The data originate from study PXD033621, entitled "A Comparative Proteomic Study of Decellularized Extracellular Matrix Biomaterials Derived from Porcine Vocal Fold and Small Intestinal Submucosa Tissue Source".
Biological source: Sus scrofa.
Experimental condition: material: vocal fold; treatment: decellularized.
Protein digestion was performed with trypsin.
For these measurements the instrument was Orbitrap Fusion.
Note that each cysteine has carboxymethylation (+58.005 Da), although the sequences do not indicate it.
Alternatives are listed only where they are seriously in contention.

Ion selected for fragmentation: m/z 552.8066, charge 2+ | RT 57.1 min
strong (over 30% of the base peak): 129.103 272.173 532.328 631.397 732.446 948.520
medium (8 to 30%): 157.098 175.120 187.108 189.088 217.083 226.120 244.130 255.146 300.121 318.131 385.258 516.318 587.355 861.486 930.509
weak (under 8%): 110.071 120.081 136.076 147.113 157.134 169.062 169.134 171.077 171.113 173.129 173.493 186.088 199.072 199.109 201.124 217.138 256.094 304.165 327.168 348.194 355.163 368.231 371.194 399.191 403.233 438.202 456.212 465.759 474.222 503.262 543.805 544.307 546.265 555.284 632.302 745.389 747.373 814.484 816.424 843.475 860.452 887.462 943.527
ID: GVSETVFLPR (99%)
Mods: none; Precursor error: +1.0 ppm; Intensity explained: 82%; Bonds covered: 8 of 9; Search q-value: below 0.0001; Measured neutral mass: 1103.599 Da; Order not shown by the fragments: G1-V2
Fragment ions: y1 175.120, y2 272.173, y3 385.258, y4 532.328, y5 631.397, y6 732.446, y7 861.486, y8 948.520, b2 157.098, b3 244.130, b5 474.222, y2-NH3 255.146, y3-NH3 368.231, y7-H2O 843.475, y8-H2O²⁺ 465.759, b3-H2O 226.120, b4-H2O 355.163, b5-H2O 456.212, b6-H2O 555.284, a2 129.103, precursor-H2O²⁺ 543.805, int(TV-CO) 173.129, int(VS) 187.108, int(SE-CO) 189.088, int(SE-H2O) 199.072, int(TV) 201.124, int(SE) 217.083, int(SET-H2O) 300.121, int(SET) 318.131, int(TVF) 348.194, Imm-F 120.081, precursor-H2O²⁺+i 544.307